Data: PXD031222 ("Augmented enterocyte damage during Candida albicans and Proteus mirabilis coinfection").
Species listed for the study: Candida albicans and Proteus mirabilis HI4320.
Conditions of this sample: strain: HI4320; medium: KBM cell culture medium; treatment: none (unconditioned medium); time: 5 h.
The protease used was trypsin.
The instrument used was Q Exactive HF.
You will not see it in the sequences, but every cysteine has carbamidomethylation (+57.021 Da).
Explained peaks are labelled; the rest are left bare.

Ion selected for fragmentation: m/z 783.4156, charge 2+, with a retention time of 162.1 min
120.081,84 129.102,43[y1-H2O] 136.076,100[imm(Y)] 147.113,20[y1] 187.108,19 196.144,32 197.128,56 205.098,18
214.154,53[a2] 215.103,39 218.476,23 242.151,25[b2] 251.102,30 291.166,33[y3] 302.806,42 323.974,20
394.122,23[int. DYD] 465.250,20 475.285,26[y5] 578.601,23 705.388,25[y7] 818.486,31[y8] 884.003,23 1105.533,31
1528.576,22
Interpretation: QLDYDILVMALGSK
Conf.: 0.90
Other candidates: none close
Chemical formula: C70H116N16O22S
Monoisotopic mass: 1564.8171 Da
Intensity explained: 44%
Backbone bonds with an ion: 6 of 13
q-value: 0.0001
From protein: NADH dehydrogenase (ndh, B4EVE9)
Residues: 110-123
Taxon: Proteus mirabilis
Precursor neutral mass: 1564.817 Da